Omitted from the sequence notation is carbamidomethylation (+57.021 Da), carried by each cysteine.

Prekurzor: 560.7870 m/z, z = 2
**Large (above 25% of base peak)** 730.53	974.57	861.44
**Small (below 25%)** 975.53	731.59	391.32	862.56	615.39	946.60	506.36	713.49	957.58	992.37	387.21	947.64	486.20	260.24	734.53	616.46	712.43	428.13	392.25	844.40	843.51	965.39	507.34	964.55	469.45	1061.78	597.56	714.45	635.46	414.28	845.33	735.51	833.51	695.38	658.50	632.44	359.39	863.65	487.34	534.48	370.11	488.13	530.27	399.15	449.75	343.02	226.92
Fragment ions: 730.53 (b6), 974.57 (b8), 861.44 (b7), 975.53 (b8 iso1), 731.59 (b6 iso1), 391.32 (y3), 862.56 (b7 iso1), 615.39 (b5), 946.60 (y8-H2O or a8), 506.36 (y4), 713.49 (b6-NH3), 957.58 (b8-NH3), 387.21 (b3), 486.20 (b4), 260.24 (y2), 734.53 (y6), 616.46 (b5 iso1), 712.43 (b6-H2O), 392.25 (y3 iso1), 844.40 (b7-NH3), 843.51 (b7-H2O), 507.34 (y4 iso1), 964.55 (y8), 714.45 (b6-NH3 iso1), 845.33 (b7-NH3 iso1), 735.51 (y6 iso1), 487.34 (b4 iso1)
Interpretation: RTEVEDMLK
How sure: 0.99
PTMs: none; Calculated monoisotopic mass: 1119.5594 Da; Precursor mass error: +0.0 ppm; Explained intensity: 90%; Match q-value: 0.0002; Protein: Cell wall-associated protease (wprA, P54423); Protein's organism: Bacillus subtilis; Order taken from the database: T2-E3

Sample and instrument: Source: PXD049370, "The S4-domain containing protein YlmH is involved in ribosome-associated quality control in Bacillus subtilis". Species sampled: Bacillus subtilis subsp. subtilis str. 168. Sample conditions: strain: 168; material: cells; medium: LB; extract: anti-FLAG affinity pull-down, in-gel tryptic digest. The peptides come from proteins digested with trypsin. Spectra from Q Exactive Plus. Fragment m/z values are accurate only to about 0.5.